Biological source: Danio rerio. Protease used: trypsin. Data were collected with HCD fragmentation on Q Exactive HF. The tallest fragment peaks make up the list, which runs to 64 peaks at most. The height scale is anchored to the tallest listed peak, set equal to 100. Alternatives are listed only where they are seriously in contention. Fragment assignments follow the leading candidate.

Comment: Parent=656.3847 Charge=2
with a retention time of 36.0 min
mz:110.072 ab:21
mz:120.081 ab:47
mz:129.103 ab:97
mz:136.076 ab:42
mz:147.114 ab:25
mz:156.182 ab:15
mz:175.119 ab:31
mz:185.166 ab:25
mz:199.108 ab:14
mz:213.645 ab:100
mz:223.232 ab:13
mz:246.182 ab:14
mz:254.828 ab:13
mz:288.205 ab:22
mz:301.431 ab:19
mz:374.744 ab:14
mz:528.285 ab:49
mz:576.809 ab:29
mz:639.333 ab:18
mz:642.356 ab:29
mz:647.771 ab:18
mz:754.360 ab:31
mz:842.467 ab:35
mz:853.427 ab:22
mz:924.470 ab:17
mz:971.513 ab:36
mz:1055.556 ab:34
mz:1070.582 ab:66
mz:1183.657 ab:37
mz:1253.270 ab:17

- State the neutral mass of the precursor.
  It comes to 1310.755 Da, via (m/z − 1.00728) × 2.

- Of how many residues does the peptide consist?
  A total of 11 residues.

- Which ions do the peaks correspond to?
  175.119 y1+ +R, 288.205 y2+ +I, 642.356 y5+ +PQE, 842.467 y7+ +SL, 971.513 y8+ +E, 1070.582 y9+ +V, 1183.657 y10+ +L, 528.285 y4-NH3+

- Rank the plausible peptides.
  KLVESLPQEIR, probability 99%

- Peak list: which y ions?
  y1, y2, y5, y7, y8, y9 and y10.

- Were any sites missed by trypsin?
  Count: 1. Location: after K1.

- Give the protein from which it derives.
  Large ribosomal subunit protein bL12m (mrpl12, X1WHQ5), residues 164 to 174.

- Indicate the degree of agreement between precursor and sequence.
  Theory gives m/z 656.3852; the error is then -0.7 ppm.